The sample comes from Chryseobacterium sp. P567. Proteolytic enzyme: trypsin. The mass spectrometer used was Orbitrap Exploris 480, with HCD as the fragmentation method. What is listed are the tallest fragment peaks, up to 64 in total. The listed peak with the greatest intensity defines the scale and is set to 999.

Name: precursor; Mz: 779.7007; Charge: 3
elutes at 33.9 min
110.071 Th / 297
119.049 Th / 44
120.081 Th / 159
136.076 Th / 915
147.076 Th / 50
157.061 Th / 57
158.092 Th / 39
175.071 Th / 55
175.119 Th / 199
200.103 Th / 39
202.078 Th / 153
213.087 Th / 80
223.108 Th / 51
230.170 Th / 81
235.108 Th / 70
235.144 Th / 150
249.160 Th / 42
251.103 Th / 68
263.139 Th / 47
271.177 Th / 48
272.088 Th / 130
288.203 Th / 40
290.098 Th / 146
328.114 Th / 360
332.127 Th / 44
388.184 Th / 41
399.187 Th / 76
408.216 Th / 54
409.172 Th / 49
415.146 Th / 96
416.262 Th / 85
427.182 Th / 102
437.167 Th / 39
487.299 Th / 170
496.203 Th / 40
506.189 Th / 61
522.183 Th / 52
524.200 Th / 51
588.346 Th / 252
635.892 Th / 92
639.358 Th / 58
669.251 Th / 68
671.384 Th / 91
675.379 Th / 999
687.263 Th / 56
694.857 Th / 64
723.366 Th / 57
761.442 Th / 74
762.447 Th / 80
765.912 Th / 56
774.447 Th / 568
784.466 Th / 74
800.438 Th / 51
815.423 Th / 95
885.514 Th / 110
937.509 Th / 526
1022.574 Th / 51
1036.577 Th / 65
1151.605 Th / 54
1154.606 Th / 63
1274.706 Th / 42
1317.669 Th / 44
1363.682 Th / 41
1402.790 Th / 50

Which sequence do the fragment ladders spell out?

The precursor sits at m/z 779.7007 with charge 3+, so the neutral mass is 2336.080 Da.

y ladder from the C-terminus, baseline water + proton = 19.018:
y1 175.119: +156.101 = R
y2 288.203: +113.084 = L/I
y3 416.262: +128.059 = Q
y4 487.299: +71.037 = A
y5 588.346: +101.047 = T
y6 675.379: +87.033 = S
y7 774.447: +99.068 = V
y8 937.509: +163.062 = Y
y9 1036.577: +99.068 = V
y10 1151.605: +115.028 = D
y12 1363.682: +212.077 = a gap consistent with D + P
From the end of the y ladder to the whole peptide (MH+): 973.41 = residues not identified by this step

For the b series, read from the N-terminus and start from a proton (1.007):
b2 175.071: +174.064 = a mass that would fit S + S
b3 290.098: +115.027 = D
b4 437.167: +147.069 = F
b5 524.200: +87.033 = S
b6 687.263: +163.063 = Y

The complement of y 1363.682 lies 287.15 from b 687.263: a gap consistent with M + R

That gives {174.064}DFSY{287.15}{212.077}DVYVSTAQLR; these steps do not settle the rest. Leu and Ile weigh the same, so both are written L.

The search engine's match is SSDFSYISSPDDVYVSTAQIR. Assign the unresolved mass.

- SS: calculated 174.064, observed 174.064
- ISS: calculated 287.148, observed 287.15
- PD: calculated 212.080, observed 212.077
Calculated mass 2336.081 Da; observed 2336.080 Da.

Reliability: almost certain, 99%
Ions assigned: 675.379 (y6), 136.076 (Imm-Y), 774.447 (y7), 937.509 (y8), 328.114 (int(PDD)), 588.346 (y5), 175.119 (y1), 487.299 (y4), 120.081 (Imm-F), 235.144 (int(VY-CO)), 290.098 (b3), 272.088 (b3-H2O), 427.182 (int(PDDV)), 415.146 (int(SPDD)), 416.262 (y3), 213.087 (int(PD)), 235.108 (int(FS)), 251.103 (int(SY)), 669.251 (b6-H2O), 1036.577 (y9), 506.189 (b5-H2O), 157.061 (b2-H2O), 687.263 (b6), 175.071 (b2), 1151.605 (y10), 524.200 (b5), 223.108 (int(SY-CO)), 147.076 (a2), 409.172 (a4), 271.177 (y2-NH3), 263.139 (int(VY)), 1363.682 (y12), 388.184 (int(STAQ)), 288.203 (y2), 496.203 (a5), 158.092 (y1-NH3), 200.103 (int(AQ)), 437.167 (b4)